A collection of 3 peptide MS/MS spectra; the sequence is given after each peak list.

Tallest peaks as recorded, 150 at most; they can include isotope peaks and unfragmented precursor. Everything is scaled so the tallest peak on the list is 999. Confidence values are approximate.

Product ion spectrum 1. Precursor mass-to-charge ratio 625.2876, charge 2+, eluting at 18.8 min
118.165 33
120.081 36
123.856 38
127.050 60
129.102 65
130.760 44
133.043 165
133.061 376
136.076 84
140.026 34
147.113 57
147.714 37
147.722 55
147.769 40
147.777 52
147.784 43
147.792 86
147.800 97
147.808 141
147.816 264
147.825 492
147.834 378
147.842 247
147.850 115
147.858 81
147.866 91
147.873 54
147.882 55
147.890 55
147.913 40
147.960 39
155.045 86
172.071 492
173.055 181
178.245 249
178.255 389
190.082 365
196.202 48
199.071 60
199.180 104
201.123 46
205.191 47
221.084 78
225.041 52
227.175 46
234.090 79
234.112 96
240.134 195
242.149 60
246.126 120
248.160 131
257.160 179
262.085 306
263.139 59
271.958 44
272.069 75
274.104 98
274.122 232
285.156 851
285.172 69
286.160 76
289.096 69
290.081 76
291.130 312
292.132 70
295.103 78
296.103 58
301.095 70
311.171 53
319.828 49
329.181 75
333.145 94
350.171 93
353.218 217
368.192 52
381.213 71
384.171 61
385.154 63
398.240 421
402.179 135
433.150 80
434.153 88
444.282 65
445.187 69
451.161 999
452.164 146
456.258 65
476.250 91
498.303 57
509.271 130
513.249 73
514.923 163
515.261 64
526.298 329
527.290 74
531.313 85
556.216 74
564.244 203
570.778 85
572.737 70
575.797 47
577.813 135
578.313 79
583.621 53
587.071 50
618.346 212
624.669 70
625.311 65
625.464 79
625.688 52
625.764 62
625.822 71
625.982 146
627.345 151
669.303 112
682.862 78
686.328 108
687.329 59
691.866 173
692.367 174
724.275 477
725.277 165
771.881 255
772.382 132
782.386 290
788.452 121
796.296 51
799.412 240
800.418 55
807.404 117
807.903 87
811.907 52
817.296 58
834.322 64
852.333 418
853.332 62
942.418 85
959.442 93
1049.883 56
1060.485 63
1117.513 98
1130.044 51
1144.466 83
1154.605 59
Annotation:
- 133.043: imm(C(cam))
- 133.061: y1
- 155.045: b2-17
- 172.071: b2
- 173.055: y2-17
- 190.082: y2
- 199.180: int(LL-28)
- 227.175: int(LL)
- 234.090: int(C[Carbamidomethyl]T-28)
- 242.149: int(LQ)
- 246.126: int(C[Carbamidomethyl]I-28)
- 257.160: a3
- 262.085: int(C[Carbamidomethyl]T)
- 274.104: y3-17
- 274.122: int(C[Carbamidomethyl]I)
- 285.156: b3
- 286.160: b3 M+1
- 289.096: int(QC[Carbamidomethyl])
- 291.130: y3
- 292.132: y3 M+1
- 381.213: b4-17
- 398.240: b4
- 402.179: int(LQC[Carbamidomethyl])
- 433.150: y4-18
- 434.153: int(C[Carbamidomethyl]IC[Carbamidomethyl])
- 451.161: y4
- 452.164: y4 M+1
- 498.303: a5
- 509.271: b5-17
- 515.261: int(LLQC[Carbamidomethyl])
- 526.298: b5
- 564.244: y5
- 669.303: b6-17
- 686.328: b6
- 687.329: b6 M+1
- 724.275: y6
- 725.277: y6 M+1
- 782.386: b7-17
- 799.412: b7
- 800.418: b7 M+1
- 834.322: y7-18
- 852.333: y7
- 853.332: y7 M+1
- 942.418: b8-17
- 959.442: b8
- 1060.485: b9
- 1117.513: b10
First choice: GNLLQC[Carbamidomethyl]IC[Carbamidomethyl]TGN
Probability correct: 0.99
Theoretical neutral mass: 1248.5591 Da | Matched intensity: 50% | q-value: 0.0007 | Protein: Fibronectin (FN1, P02751) | Observed mass: 1248.561 Da | Peptide ends: one end was not made by the enzyme | Order not fixed by the main ion series: G1-N2

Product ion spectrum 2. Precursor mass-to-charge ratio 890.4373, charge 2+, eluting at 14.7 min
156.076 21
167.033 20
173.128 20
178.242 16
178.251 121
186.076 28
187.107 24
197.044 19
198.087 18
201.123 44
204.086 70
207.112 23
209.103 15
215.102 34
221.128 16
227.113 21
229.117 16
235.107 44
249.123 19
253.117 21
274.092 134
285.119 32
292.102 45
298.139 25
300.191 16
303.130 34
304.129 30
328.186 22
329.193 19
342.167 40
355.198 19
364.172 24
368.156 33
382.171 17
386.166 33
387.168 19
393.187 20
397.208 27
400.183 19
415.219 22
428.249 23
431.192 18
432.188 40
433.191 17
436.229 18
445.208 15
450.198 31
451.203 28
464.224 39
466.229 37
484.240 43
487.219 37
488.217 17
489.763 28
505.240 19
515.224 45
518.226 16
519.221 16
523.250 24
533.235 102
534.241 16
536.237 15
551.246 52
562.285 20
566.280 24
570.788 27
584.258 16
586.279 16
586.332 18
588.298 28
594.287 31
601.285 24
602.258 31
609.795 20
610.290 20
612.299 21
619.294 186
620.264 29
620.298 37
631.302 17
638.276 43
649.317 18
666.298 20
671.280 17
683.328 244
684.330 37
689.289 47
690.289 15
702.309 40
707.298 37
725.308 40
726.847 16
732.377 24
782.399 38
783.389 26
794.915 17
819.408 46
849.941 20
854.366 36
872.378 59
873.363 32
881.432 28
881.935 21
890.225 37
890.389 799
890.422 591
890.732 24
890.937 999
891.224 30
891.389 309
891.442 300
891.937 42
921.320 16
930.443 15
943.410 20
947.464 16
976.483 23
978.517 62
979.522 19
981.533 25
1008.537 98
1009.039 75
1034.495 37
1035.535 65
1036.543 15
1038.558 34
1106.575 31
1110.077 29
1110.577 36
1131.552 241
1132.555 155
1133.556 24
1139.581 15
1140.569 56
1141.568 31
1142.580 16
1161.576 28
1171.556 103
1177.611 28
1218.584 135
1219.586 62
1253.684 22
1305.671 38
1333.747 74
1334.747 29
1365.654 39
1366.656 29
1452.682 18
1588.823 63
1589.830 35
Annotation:
- 156.076: y1
- 187.107: a2
- 209.103: y2-18
- 215.102: b2
- 227.113: y2
- 285.119: int(SQS-18)
- 300.191: a3
- 303.130: int(SQS)
- 328.186: b3
- 364.172: y3
- 393.187: int(PASH)
- 397.208: b4-18
- 400.183: int(SPSQ)
- 415.219: b4
- 433.191: y4-18
- 464.224: int(PASHA)
- 562.285: b5
- 566.280: y11^2
- 601.285: y6-18
- 609.795: y12^2
- 619.294: y6
- 620.298: y6 M+1
- 631.302: b6-18
- 649.317: b6
- 683.328: y13^2
- 726.847: y14^2
- 732.377: y7
- 783.389: y15^2
- 819.408: y8
- 881.432: parent-18^2
- 881.935: parent-18^2 M+1
- 930.443: y9-17
- 947.464: y9
- 1034.495: y10
- 1131.552: y11
- 1132.555: y11 M+1
- 1133.556: y11 M+2
- 1161.576: b11
- 1218.584: y12
- 1219.586: y12 M+1
- 1365.654: y13
- 1366.656: y13 M+1
- 1452.682: y14
First choice: VDLSFSPSQSLPASHAH
Probability correct: 0.99
Theoretical neutral mass: 1778.8588 Da | Matched intensity: 23% | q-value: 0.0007 | Protein: Alpha-2-macroglobulin (A2M, P01023) | Observed mass: 1778.860 Da | Peptide ends: one end was not made by the enzyme | Order not fixed by the main ion series: V1-D2, P12-S14

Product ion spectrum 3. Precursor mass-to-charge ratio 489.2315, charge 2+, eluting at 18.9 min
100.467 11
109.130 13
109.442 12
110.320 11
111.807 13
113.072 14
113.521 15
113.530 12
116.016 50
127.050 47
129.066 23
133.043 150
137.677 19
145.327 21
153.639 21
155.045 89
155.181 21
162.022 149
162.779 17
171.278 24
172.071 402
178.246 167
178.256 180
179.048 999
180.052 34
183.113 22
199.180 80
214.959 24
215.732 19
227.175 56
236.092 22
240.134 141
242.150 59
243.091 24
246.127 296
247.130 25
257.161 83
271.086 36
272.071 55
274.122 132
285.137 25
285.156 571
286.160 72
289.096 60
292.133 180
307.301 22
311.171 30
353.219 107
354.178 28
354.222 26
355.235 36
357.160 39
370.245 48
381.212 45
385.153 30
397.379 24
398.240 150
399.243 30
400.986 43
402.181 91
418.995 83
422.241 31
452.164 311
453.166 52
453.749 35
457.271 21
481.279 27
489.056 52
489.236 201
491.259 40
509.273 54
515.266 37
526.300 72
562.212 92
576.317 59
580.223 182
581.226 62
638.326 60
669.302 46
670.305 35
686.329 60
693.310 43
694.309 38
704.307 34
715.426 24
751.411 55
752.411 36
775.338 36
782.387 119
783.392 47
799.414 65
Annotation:
- 133.043: imm(C(cam))
- 155.045: b2-17
- 172.071: b2
- 179.048: y1
- 180.052: y1 M+1
- 199.180: int(LL-28)
- 227.175: int(LL)
- 242.150: int(LQ)
- 257.161: a3
- 274.122: y2-18
- 285.156: b3
- 286.160: b3 M+1
- 289.096: int(QC[Carbamidomethyl])
- 292.133: y2
- 355.235: int(LLQ)
- 370.245: a4
- 381.212: b4-17
- 398.240: b4
- 399.243: b4 M+1
- 402.181: int(LQC[Carbamidomethyl])
- 452.164: y3
- 453.166: y3 M+1
- 509.273: b5-17
- 515.266: int(LLQC[Carbamidomethyl])
- 526.300: b5
- 562.212: y4-18
- 580.223: y4
- 581.226: y4 M+1
- 669.302: b6-17
- 670.305: b6-17 M+1
- 686.329: b6
- 693.310: y5
- 694.309: y5 M+1
- 782.387: b7-17
- 783.392: b7-17 M+1
- 799.414: b7
First choice: GNLLQC[Carbamidomethyl]IC[Carbamidomethyl]
Probability correct: 0.99
Theoretical neutral mass: 976.4470 Da | Matched intensity: 64% | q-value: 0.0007 | Protein: Fibronectin (FN1, P02751) | Observed mass: 976.448 Da | Peptide ends: one end was not made by the enzyme | Order not fixed by the main ion series: G1-N2

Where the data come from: Sample organism: Homo sapiens. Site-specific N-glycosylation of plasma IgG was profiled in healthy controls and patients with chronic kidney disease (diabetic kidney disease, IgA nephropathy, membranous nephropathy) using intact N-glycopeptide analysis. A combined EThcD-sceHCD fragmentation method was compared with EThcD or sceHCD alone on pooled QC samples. The protein sample was treated with trypsin for digestion. Setup: Orbitrap Fusion Lumos, HCD.